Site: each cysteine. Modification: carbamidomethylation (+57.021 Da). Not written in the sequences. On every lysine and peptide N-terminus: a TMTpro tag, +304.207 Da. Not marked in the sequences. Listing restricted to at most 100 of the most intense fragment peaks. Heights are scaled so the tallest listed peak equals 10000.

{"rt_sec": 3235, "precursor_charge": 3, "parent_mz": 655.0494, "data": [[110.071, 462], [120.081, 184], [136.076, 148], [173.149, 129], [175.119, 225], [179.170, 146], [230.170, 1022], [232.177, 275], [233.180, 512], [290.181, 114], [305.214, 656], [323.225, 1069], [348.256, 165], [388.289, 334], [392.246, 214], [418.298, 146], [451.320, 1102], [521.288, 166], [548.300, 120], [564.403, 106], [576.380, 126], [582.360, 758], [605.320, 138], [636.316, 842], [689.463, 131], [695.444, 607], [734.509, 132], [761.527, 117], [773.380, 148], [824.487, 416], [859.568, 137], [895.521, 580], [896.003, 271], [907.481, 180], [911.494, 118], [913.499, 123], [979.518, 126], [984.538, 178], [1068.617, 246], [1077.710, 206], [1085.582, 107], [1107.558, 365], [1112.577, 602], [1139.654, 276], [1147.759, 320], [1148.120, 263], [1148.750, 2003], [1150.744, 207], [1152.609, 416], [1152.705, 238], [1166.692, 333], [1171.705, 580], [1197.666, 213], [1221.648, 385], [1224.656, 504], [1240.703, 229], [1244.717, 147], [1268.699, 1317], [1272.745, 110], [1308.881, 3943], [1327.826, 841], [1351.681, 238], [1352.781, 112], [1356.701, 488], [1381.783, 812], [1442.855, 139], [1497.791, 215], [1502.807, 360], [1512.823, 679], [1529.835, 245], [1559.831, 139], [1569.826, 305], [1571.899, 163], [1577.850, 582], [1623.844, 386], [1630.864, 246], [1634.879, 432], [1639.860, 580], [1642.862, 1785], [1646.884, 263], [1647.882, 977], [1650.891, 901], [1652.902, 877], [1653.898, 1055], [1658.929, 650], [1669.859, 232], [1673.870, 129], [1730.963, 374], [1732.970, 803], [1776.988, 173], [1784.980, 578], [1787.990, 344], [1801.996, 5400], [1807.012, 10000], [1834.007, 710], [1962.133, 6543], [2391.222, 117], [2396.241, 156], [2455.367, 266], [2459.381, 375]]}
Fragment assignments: 451.320 (y1); 582.360 (y2); 695.444 (y3); 824.487 (y4); 895.521 (y5); 1327.826 (y6); 1442.855 (y7); 1571.899 (y8); 392.246 (b1); 521.288 (b2); 636.316 (b3); 1068.617 (b4); 1139.654 (b5); 1268.699 (b6); 1381.783 (b7); 1512.823 (b8); 1240.703 (a6); 305.214 (tag ion)
Possible sequences:
#1 SEDKAEIMK (good, 90%)
Modifications: only the fixed ones; Calculated monoisotopic mass: 1962.1277 Da; Error: -0.7 ppm; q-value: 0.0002; Stretches of unproven order: none

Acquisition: The sample comes from Rattus norvegicus. Conditions of this sample: material: hippocampus; time: young adult (8 weeks old at start); tmt mix: ethanol gavage and water gavage rats; fraction: 1. enzyme=trypsin. The data come from Q Exactive HF.